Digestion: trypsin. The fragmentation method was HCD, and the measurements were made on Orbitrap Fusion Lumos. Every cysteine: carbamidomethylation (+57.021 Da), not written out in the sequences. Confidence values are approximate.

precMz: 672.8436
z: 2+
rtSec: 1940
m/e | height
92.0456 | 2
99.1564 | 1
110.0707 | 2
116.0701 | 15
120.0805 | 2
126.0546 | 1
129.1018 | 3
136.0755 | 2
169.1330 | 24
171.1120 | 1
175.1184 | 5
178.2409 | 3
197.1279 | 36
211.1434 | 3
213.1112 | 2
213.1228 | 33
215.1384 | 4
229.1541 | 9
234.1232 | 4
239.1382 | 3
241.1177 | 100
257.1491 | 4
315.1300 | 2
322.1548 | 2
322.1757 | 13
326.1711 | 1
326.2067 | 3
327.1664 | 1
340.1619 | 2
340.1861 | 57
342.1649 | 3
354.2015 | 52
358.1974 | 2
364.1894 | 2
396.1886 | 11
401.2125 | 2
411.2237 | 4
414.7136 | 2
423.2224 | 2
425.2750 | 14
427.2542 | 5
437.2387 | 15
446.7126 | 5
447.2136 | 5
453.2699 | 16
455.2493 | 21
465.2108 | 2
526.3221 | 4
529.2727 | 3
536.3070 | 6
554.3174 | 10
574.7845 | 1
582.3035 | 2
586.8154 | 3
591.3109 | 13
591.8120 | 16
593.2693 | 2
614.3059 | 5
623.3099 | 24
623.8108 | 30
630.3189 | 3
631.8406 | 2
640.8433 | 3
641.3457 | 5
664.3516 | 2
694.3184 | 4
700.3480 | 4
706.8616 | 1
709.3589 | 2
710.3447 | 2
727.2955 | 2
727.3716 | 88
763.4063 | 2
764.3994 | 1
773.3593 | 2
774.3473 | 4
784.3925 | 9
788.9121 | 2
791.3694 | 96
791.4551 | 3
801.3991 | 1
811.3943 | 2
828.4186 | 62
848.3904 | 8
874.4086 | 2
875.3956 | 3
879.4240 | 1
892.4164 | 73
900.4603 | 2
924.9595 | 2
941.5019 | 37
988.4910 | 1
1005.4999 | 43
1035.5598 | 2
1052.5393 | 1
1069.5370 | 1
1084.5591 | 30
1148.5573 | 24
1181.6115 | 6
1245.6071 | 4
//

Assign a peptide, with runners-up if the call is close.
VPE[Methyl]ITPTQE[Methyl]M[Oxidation]R (confidence 0.90)

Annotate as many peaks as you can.
175.1184 y1, 322.1548 y2, 465.2108 y3, 593.2693 y4, 694.3184 y5, 791.3694 y6, 396.1886 y6^2+, 892.4164 y7, 446.7126 y7^2+, 1005.4999 y8, 1148.5573 y9, 574.7845 y9^2+, 1245.6071 y10, 623.3099 y10^2+, 197.1279 b2, 340.1861 b3, 453.2699 b4, 554.3174 b5, 401.2125 y3-CH4SO, 529.2727 y4-CH4SO, 630.3189 y5-CH4SO, 727.3716 y6-CH4SO, 773.3593 y6-H2O, 774.3473 y6-NH3, 364.1894 y6-CH4SO^2+, 828.4186 y7-CH4SO, 874.4086 y7-H2O, 875.3956 y7-NH3, 414.7136 y7-CH4SO^2+, 941.5019 y8-CH4SO, 1084.5591 y9-CH4SO, 1181.6115 y10-CH4SO, 591.3109 y10-CH4SO^2+, 614.3059 y10-H2O^2+, 322.1757 b3-H2O, 536.3070 b5-H2O, 169.1330 a2, 425.2750 a4, 526.3221 a5, 640.8433 parent-CH4SO^2+, 213.1228 int PE[Methyl]-CO, 215.1384 int IT, 229.1541 int E[Methyl]I-CO, 239.1382 int E[Methyl]I-H2O, 241.1177 int PE[Methyl], 257.1491 int E[Methyl]I, 327.1664 int PTQ, 354.2015 int PE[Methyl]I, 358.1974 int E[Methyl]IT, 455.2493 int PE[Methyl]IT, 447.2136 y7^2+ isotope, 591.8120 y10-CH4SO^2+ isotope, 623.8108 y10^2+ isotope, 641.3457 parent-CH4SO^2+ isotope